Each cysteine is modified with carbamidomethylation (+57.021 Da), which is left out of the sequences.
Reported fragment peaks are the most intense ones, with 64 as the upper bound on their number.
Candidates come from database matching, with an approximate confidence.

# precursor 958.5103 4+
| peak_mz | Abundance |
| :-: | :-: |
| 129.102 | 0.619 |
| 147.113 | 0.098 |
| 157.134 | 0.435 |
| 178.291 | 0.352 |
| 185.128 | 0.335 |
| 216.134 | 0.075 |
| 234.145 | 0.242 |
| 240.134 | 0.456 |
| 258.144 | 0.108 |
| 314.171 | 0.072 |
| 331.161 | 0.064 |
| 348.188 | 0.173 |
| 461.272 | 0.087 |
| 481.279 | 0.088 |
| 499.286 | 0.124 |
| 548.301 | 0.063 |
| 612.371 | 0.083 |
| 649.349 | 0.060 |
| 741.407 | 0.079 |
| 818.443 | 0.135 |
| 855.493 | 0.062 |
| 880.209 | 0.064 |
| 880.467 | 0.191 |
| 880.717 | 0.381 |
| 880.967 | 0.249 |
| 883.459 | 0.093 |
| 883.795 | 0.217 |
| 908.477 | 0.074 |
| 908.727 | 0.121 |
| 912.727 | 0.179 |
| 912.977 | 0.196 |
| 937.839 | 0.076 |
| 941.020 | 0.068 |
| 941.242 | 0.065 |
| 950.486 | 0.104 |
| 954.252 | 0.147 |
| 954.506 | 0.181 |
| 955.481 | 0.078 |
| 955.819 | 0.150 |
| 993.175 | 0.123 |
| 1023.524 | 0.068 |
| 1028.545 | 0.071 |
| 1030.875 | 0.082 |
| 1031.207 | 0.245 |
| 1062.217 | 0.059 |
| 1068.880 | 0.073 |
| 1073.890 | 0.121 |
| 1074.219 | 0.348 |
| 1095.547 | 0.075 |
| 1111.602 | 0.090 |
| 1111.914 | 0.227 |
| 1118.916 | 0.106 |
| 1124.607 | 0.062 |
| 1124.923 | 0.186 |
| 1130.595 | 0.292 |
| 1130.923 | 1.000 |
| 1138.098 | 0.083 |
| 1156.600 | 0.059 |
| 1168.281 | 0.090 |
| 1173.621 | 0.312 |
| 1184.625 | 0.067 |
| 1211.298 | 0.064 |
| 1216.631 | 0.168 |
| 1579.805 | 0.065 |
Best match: ALEKGLEILTDMSRPVQLSDRETLLNSATTSLNSK (0.90)
Modified residues: none
Formula: C162H280N46O58S
Calculated mass: 3830.0095 Da
Intensity explained: 55%
Cleavages seen: 16 of 34
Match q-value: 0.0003
Taxon: Mus musculus
Measured neutral mass: 3830.012 Da
Order not fixed by the main ion series: A1-L2, T10-D11, M12-N26, S27-T29
Peak annotations:
ion	m/z
y1-H2O	129.102
y1	147.113
a2	157.134
b2	185.128
y2-H2O	216.134
y2	234.145
b3	314.171
y3-NH3	331.161
y3	348.188
y4	461.272
b5-H2O	481.279
b5	499.286
y5	548.301
b6	612.371
y6	649.349
b7	741.407
y24(3+)	883.459
y24(3+) M+1	883.795
y9	908.477
precursor-NH3(4+)	954.252
precursor-NH3(4+) M+1	954.506
y26(3+)	955.481
y26(3+) M+1	955.819
y27(3+)	993.175
y28(3+)	1030.875
y28(3+) M+1	1031.207
y29(3+)	1073.890
y29(3+) M+1	1074.219
y31(3+)	1130.595
y31(3+) M+1	1130.923

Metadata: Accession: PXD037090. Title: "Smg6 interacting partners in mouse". The sample was prepared from Mus musculus. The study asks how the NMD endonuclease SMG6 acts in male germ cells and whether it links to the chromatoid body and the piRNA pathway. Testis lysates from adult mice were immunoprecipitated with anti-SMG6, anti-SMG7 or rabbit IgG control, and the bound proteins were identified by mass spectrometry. Sample conditions: material: chromatoid body from testis; genotype: control (Smg6 floxed, Ngn3-Cre negative); extract: DDX4 immunoprecipitation (chromatoid body isolation). Proteolysis was carried out with trypsin. Run on LTQ Orbitrap Elite, fragmented with HCD.